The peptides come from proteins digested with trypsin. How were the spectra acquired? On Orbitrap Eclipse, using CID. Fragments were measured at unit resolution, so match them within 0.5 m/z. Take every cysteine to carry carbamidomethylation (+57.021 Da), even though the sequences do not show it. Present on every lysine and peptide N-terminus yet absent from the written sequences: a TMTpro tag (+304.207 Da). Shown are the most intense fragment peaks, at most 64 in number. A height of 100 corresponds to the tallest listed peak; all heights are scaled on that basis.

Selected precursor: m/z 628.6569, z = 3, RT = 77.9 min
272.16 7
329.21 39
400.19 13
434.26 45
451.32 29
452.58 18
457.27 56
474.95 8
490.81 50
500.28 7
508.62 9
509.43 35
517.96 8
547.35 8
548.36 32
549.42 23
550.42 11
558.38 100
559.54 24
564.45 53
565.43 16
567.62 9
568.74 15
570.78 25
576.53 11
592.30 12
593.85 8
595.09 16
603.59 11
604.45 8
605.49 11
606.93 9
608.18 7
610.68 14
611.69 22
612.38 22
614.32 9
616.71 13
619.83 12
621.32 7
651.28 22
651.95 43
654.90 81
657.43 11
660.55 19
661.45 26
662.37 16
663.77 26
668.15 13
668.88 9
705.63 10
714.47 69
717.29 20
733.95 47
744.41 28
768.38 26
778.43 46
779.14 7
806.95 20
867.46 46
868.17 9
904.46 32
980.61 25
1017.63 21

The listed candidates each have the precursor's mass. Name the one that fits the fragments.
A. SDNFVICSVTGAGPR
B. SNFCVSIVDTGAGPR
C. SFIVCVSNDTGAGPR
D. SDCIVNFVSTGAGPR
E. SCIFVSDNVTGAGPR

Choice A (SDNFVICSVTGAGPR). Matches (b and y ions) = 15 for A, 6 for B, 8 for C, 6 for D and 7 for E.

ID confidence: near certain
Matched peaks:
* 272.16 = y2
* 329.21 = y3
* 400.19 = y4
* 457.27 = y5
* 500.28 = y10-H2O²⁺
* 509.43 = y10²⁺
* 558.38 = y6
* 559.54 = y6+i
* 570.78 = b7²⁺
* 605.49 = b8-H2O²⁺
* 614.32 = b8²⁺
* 621.32 = b3
* 654.90 = b9-H2O²⁺
* 657.43 = y7
* 663.77 = b9²⁺
* 714.47 = b10²⁺
* 733.95 = b11-H2O²⁺
* 744.41 = y8
* 768.38 = b4
* 778.43 = b12²⁺
* 806.95 = b13²⁺
* 867.46 = b5
* 904.46 = y9
* 980.61 = b6
* 1017.63 = y10